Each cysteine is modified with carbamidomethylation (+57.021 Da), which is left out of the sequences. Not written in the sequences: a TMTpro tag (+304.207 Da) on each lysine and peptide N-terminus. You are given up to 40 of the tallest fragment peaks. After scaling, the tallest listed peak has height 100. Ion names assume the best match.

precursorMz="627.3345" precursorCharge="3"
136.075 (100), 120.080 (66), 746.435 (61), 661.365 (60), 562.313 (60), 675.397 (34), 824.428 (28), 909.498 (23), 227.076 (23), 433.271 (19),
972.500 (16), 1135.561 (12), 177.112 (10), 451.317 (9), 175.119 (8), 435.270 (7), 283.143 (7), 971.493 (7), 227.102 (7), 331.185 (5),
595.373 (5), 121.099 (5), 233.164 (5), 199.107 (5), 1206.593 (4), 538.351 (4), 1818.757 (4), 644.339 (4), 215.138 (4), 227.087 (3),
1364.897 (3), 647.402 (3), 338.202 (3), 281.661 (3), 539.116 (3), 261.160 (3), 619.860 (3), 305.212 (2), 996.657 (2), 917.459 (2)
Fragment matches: 120.080 [F immonium]; 136.075 [Y immonium]; 175.119 [y1]; 199.107 [int. PE-CO]; 227.102 [int. PE]; 233.164 [int. LF-CO]; 261.160 [int. LF]; 305.212 [intact tag]; 331.185 [y5²⁺]; 433.271 [b1]; 435.270 [y3]; 562.313 [b2]; 644.339 [y5-NH3]; 647.402 [a3]; 661.365 [y5]; 675.397 [b3]; 746.435 [b4]; 824.428 [y6]; 909.498 [b5]; 971.493 [y7]
Best match: QELAYFYPELFR, very high
Molecular formula: C85[13C]7H131N17[15N]2O23
Calculated monoisotopic mass: 1878.9841 Da
Precursor error: -1.3 ppm
Intensity explained: 80%
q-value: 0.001
Protein: Alpha-S1-casein (CSN1S1, P02662)
Protein's organism: Bos taurus
Termini: one end was not made by the enzyme
Order not shown by the fragments: P8-E9, L10-F11

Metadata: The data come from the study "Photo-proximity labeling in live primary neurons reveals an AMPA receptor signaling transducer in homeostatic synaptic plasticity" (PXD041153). Sampled organism(s): Rattus norvegicus. Conditions of this sample: material: primary neurons. The protein sample was treated with trypsin for digestion. Spectrometer: Orbitrap Exploris 480. Peaks come from MaxQuant's processed lists, in which most multiply charged fragments are given as 1+.